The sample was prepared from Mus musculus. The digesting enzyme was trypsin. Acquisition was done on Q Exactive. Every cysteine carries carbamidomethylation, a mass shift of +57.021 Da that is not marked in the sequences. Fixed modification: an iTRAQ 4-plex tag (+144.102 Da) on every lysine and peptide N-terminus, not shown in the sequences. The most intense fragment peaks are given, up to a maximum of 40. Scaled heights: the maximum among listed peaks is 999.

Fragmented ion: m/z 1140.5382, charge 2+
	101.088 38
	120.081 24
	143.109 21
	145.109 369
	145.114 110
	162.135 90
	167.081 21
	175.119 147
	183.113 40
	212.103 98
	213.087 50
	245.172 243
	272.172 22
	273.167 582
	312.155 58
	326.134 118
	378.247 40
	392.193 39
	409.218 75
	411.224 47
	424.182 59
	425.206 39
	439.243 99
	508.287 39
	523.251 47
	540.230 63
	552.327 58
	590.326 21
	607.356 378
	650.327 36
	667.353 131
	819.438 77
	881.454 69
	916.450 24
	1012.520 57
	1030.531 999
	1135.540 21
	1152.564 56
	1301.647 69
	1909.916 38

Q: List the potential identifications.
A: QPS[+79.9663]LDVDVGDPNPDVVSFR (almost certain)

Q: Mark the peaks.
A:
ion	m/z
y9	1030.53
b1	273.17
y5	607.36
tag ion	145.11
a1	245.17
y1	175.12
b5-H3PO4	667.35
b3-H3PO4	439.24
internal PN	212.10
y7	819.44
y3	409.22
b7-H3PO4	881.45
y12	1301.65
internal DPNP	424.18
internal PDV	312.16
b4-H3PO4	552.33
y9-H2O	1012.52
b10-H3PO4	1152.56
internal DP	213.09
internal PDVV	411.22
internal PNPDV	523.25
y3-NH3	392.19
y4	508.29
y18-H3PO4	1909.92
F immonium	120.08
y8-NH3	916.45
y5-NH3	590.33

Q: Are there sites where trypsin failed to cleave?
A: No.

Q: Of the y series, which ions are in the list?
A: y1, y3, y4, y5, y7, y9 and y12.